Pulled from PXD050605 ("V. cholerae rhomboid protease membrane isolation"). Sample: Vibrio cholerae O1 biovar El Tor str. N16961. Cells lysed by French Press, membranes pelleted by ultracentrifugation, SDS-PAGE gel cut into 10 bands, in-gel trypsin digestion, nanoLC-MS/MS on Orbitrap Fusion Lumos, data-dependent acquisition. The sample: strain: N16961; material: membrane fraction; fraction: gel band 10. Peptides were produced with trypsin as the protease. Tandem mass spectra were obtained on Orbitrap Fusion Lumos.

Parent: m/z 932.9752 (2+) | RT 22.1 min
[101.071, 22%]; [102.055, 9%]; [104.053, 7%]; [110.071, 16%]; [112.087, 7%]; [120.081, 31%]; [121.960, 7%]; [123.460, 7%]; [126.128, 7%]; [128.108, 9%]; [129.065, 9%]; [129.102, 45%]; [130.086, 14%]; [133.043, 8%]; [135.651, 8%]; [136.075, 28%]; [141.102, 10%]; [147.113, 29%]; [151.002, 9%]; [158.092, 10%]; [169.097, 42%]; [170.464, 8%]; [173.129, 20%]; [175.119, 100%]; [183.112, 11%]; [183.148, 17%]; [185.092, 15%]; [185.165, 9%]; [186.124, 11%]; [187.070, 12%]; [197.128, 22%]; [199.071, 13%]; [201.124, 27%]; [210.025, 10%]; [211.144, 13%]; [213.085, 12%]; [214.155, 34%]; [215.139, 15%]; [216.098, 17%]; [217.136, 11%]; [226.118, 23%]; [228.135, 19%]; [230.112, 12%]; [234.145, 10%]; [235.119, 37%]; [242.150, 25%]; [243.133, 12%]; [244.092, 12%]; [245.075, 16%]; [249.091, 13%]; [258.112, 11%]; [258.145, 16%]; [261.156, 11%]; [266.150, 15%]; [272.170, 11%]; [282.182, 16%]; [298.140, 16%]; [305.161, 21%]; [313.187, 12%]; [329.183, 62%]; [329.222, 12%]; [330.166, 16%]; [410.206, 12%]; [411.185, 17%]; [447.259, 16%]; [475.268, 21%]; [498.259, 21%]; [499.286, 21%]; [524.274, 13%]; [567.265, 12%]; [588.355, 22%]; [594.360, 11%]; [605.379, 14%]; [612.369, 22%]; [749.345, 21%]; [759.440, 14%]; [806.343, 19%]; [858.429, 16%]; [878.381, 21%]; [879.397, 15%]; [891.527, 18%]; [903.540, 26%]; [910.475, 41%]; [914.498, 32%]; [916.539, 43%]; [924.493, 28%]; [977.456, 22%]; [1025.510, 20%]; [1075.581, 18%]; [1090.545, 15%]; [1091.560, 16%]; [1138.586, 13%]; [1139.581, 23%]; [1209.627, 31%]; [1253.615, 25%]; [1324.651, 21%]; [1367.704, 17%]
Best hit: QLADLDALDHENLLER [secure, 99%]
Mods: none | Formula: C79H129N23O29 | Monoisotopic mass: 1863.9327 Da | Backbone bonds with an ion: 8 of 15 | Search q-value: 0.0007 | Taxon: Vibrio cholerae | Neutral mass: 1863.936 Da | Order not fixed by the main ion series: Q1-L2, D4-L5, H10-E15
Explained peaks: a1 at 101.071 | immonium E at 102.055 | immonium H at 110.071 | immonium R-NH3 at 112.087 | y1-NH3 at 158.092 | y1 at 175.119 | a2 at 214.155 | b2 at 242.150 | b3 at 313.187 | b4-H2O at 410.206 | b4-NH3 at 411.185 | b5-NH3 at 524.274 | y7 at 910.475 | y8 at 1025.510 | y9 at 1138.586 | y10 at 1209.627 | y11 at 1324.651